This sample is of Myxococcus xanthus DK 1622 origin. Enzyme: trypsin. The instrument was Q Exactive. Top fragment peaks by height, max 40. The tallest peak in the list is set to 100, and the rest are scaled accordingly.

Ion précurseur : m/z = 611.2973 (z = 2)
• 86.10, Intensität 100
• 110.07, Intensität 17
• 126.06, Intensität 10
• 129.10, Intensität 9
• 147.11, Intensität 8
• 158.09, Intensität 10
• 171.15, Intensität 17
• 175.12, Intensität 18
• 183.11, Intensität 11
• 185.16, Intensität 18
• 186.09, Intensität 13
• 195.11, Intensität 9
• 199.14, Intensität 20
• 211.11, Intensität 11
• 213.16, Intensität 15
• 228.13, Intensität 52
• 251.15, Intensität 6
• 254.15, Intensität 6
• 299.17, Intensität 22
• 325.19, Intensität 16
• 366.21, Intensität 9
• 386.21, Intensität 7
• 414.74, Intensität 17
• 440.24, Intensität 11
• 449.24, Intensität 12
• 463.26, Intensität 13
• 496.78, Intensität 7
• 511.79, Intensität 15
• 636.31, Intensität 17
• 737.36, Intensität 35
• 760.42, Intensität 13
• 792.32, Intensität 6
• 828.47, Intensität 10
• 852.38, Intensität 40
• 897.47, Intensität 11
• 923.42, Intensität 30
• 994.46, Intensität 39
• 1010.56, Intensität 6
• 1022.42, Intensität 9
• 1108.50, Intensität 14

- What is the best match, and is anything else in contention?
  INAADTGQFER (99%)

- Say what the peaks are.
  - immonium L/I, 86.10
- y1-17, 158.09
- y1, 175.12
- internal-NA, 186.09
- b2-17, 211.11
- b2, 228.13
- b3, 299.17
- y5, 636.31
- y6, 737.36
- y7, 852.38
- y8, 923.42
- y9, 994.46
- y10, 1108.50